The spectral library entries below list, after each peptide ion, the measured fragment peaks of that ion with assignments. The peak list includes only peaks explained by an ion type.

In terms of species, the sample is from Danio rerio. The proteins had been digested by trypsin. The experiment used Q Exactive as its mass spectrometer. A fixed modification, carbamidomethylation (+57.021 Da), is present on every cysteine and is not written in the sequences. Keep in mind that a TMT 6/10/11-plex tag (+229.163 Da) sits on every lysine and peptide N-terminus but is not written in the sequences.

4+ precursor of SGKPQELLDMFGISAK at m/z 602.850
120.081 37 imm. F
230.171 28 tag ion
366.247 17 b3^2
376.277 42 y1
447.314 28 y2
534.347 51 y3
543.324 53 b6^2
599.866 21 b7^2
656.412 8 b8^2
704.451 16 y5
713.921 100 b9^2
Probability correct: 99%

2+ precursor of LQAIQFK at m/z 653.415
120.081 6 imm. F
230.170 100 tag ion
315.258 6 a1
343.255 28 b1
376.276 32 y1
471.313 24 b2
523.348 7 y2
542.351 27 b3
651.404 9 y3
655.433 8 b4
783.488 7 b5
Probability correct: 99%